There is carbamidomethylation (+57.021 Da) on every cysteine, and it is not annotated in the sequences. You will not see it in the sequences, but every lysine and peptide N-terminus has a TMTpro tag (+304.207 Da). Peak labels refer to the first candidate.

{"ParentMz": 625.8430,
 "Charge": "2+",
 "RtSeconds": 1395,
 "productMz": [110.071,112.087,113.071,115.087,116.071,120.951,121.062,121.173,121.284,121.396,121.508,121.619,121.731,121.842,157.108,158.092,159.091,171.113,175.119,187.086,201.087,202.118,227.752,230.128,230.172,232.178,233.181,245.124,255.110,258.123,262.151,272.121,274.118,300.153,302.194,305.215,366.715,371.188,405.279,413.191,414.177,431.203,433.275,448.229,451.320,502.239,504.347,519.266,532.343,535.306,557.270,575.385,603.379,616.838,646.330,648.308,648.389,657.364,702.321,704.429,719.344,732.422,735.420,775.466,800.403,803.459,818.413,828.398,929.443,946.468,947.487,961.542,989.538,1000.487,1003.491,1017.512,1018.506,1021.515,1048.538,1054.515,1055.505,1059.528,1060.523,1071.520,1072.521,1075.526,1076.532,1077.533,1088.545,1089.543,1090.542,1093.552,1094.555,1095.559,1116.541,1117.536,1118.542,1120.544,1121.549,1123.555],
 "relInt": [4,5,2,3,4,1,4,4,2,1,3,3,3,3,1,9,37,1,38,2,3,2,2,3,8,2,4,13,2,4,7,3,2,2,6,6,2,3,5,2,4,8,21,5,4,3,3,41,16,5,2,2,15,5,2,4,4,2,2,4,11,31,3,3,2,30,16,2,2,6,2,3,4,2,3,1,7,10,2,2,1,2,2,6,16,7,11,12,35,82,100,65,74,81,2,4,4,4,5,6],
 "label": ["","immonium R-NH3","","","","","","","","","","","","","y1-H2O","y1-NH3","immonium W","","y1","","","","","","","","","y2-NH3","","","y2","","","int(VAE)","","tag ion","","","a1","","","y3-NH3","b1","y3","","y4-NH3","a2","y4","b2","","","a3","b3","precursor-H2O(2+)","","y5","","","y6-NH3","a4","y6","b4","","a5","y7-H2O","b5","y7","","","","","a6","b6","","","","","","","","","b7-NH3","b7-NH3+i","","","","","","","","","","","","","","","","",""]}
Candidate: QVAEAWSR
Confidence: 99%
PTMs: only the fixed ones; Molecular formula: C49[13C]7H88N14[15N]2O16; Calculated monoisotopic mass: 1249.6740 Da; Precursor error: -2.0 ppm; Intensity explained: 35%; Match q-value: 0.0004; Protein's organism: Homo sapiens; Measured neutral mass: 1249.671 Da; Stretches of unproven order: none

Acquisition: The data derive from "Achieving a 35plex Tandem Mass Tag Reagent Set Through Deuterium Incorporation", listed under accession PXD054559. This sample is of Homo sapiens origin. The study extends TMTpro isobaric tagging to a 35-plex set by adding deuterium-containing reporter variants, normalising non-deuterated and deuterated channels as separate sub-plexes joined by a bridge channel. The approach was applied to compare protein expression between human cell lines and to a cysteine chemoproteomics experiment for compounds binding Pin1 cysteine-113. Sample details: material: cells. Cleavage enzyme: trypsin. Fragmented by HCD.